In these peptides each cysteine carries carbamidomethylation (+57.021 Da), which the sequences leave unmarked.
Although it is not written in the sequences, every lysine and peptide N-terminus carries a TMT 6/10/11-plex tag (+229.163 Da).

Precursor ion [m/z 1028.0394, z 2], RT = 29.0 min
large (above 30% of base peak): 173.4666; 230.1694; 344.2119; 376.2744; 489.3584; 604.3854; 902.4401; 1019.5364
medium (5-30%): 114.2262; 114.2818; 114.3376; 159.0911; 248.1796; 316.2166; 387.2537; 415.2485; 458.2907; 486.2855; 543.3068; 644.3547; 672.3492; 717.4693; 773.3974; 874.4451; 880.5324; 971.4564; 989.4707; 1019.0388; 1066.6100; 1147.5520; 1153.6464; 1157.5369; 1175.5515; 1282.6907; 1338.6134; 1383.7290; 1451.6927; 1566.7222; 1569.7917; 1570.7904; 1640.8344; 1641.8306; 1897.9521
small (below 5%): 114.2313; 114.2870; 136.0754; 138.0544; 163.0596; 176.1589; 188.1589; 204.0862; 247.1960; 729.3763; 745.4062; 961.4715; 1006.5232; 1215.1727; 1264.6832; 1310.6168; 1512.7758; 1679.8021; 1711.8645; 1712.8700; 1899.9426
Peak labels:
- y1, 376.2744
- y2, 489.3584
- y3, 604.3854
- y4, 717.4693
- y5, 880.5324
- y6, 1066.6100
- y7, 1153.6464
- y8, 1282.6907
- y9, 1383.7290
- y10, 1512.7758
- y11, 1569.7917
- y12, 1640.8344
- y13, 1711.8645
- b1, 344.2119
- b2, 415.2485
- b3, 486.2855
- b4, 543.3068
- b5, 672.3492
- b6, 773.3974
- b7, 902.4401
- b8, 989.4707
- b9, 1175.5515
- b10, 1338.6134
- b11, 1451.6927
- b12, 1566.7222
- b13, 1679.8021
- y8-H2O, 1264.6832
- b8-H2O, 971.4564
- b9-H2O, 1157.5369
- a1, 316.2166
- a2, 387.2537
- a3, 458.2907
- a5, 644.3547
- a6, 745.4062
- a7, 874.4451
- a8, 961.4715
- a9, 1147.5520
- a10, 1310.6168
- prec-H2O++, 1019.0388
- prec-NH3++, 1019.5364
- imm Y, 136.0754
- imm W, 159.0911
- cleaved tag, 230.1694
- y11 13C, 1570.7904
- y12 13C, 1641.8306
- y13 13C, 1712.8700
Potential peptides:
1. NAAGETESWYIDLK (confidence 0.99)
Formula: C87[13C]8H145N19[15N]2O29
Theoretical neutral mass: 2054.0726 Da
Error: -4.1 ppm
Bond coverage: 13 of 13
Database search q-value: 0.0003
Taxon: Chaetomium thermophilum
Neutral mass: 2054.064 Da

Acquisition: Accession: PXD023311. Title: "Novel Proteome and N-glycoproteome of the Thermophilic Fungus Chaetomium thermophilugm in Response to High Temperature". Sample origin: Thermochaetoides thermophila. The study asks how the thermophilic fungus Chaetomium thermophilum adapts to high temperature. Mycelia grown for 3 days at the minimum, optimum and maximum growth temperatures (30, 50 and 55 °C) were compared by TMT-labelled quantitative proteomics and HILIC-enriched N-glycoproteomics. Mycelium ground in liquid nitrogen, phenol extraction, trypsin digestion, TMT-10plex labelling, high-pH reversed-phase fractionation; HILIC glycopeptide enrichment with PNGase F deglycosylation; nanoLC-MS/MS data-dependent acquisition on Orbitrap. Sample details: strain: CGMCC 3.17990; material: mycelium; medium: CCM medium; time: 3 days growth; temperature: 30, 50 and 55 °C mixed in one TMT set; fraction: 13. Proteins were digested with trypsin. Instrument: Q Exactive Plus (fragmentation by HCD).